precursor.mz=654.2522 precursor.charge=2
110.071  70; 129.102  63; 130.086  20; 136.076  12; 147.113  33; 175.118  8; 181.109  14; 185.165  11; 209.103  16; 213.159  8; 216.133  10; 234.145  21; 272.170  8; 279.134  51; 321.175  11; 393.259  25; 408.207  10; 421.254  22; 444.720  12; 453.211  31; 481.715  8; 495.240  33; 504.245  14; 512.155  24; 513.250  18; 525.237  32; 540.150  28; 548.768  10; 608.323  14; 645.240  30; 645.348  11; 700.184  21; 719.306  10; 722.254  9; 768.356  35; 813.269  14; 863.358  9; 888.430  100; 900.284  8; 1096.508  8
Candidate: C[+39.9949]DSGHC[+57.0215]ISSSSK
Confidence in the match: medium
Other possibilities: -
Precursor neutral mass: 1306.490 Da
Fragment ions: H immonium = 110.071, y1-H2O = 129.102, y1-NH3 = 130.086, y1 = 147.113, y2-H2O = 216.133, y2 = 234.145, y3 = 321.175, y4 = 408.207, y8++ = 453.211, y9++ = 481.715, y5 = 495.240, a5 = 512.155, y10++ = 525.237, b5 = 540.150, y6 = 608.323, precursor-H2O++ = 645.240, b6 = 700.184, y7 = 768.356, b7 = 813.269, b8 = 900.284

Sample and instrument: Sample species: Nematostella vectensis. Digestion enzyme: trypsin. Precursors were fragmented using HCD; instrument: Q Exactive.